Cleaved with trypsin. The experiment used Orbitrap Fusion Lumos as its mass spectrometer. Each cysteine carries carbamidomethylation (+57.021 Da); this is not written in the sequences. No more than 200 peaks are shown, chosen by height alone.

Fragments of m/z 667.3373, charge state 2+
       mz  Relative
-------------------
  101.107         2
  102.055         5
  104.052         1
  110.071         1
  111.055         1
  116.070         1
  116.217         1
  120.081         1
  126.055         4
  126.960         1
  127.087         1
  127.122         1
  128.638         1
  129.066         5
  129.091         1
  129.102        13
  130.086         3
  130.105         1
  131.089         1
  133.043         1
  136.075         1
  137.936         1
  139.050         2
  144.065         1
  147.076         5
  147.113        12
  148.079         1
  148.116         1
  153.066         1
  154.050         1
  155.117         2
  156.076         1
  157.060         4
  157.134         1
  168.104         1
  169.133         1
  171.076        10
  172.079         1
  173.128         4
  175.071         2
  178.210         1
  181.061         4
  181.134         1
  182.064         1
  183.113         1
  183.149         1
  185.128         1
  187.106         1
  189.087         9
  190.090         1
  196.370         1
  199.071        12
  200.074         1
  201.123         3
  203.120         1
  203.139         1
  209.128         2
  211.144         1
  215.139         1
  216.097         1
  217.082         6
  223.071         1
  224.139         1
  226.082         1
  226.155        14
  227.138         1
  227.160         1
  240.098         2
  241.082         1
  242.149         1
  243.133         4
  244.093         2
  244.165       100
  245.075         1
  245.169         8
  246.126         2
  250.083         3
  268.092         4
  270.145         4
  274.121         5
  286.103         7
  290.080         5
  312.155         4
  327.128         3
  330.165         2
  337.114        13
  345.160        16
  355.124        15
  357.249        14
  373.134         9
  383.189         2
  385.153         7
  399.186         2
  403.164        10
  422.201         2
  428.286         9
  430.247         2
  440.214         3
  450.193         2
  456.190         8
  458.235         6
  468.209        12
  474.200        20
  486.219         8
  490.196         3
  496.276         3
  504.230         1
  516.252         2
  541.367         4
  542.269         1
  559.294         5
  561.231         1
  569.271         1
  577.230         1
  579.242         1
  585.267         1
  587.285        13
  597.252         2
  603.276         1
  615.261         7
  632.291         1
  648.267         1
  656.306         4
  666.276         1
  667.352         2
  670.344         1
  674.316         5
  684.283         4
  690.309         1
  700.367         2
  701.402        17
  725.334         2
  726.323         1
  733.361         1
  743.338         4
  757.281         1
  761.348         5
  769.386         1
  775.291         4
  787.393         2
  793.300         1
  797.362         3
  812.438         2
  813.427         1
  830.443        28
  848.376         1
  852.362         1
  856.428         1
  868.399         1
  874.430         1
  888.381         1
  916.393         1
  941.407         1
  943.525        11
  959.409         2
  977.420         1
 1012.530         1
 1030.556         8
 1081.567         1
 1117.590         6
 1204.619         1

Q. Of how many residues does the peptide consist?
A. 12 amino acid residues.

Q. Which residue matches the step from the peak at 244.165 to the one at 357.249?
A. A residue mass of 113.084, that of leucine or isoleucine (L/I), matches the observed gap of 113.084.

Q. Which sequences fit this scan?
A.
1. ESSSLECIAIPK - near certain

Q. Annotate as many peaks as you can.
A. 147.113 -> y1+, 244.165 -> y2+, 357.249 -> y3+, 428.286 -> y4+, 541.367 -> y5+, 701.402 -> y6+, 830.443 -> y7+, 943.525 -> y8+, 1030.556 -> y9+, 1117.590 -> y10+, 559.294 -> y10++, 1204.619 -> y11+, 217.082 -> b2+, 504.230 -> b5+, 793.300 -> b7+, 977.420 -> b9+, 129.102 -> y1-H2O+, 130.086 -> y1-NH3+, 226.155 -> y2-H2O+, 227.138 -> y2-NH3+, 812.438 -> y7-H2O+, 199.071 -> b2-H2O+, 286.103 -> b3-H2O+, 373.134 -> b4-H2O+, 486.219 -> b5-H2O+, 615.261 -> b6-H2O+, 775.291 -> b7-H2O+, 888.381 -> b8-H2O+, 959.409 -> b9-H2O+, 102.055 -> a1+, 189.087 -> a2+, 147.076 -> internal SS-CO, 157.060 -> internal SS-H2O, 157.134 -> internal IA-CO, 173.128 -> internal SL-CO, 175.071 -> internal SS, 183.113 -> internal SL-H2O, 183.149 -> internal IP-CO, 185.128 -> internal IA, 201.123 -> internal SL, 211.144 -> internal IP, 215.139 -> internal LE-CO, 243.133 -> internal LE, 246.126 -> internal CI-CO, 274.121 -> internal CI, 290.080 -> internal EC, 312.155 -> internal SLE-H2O, 330.165 -> internal SLE, 345.160 -> internal CIA, 385.153 -> internal LEC-H2O, 403.164 -> internal LEC, 474.200 -> internal ECIA, 490.196 -> internal SLEC, 101.107 -> immonium K, 133.043 -> immonium C(cam), 130.105 -> y1-H2O+ iso1, 131.089 -> y1-NH3+ iso1, 148.079 -> internal SS-CO iso1, 148.116 -> y1+ iso1, 190.090 -> a2+ iso1, 200.074 -> b2-H2O+ iso1, 227.160 -> y2-H2O+ iso1, 245.169 -> y2+ iso1

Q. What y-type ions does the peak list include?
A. y1, y2, y3, y4, y5, y6, y7, y8, y9, y10 and y11.

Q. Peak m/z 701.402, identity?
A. The ion y6+ gives the peak at m/z 701.402; it corresponds to the last 6 residues (CIAIPK), charge 1+.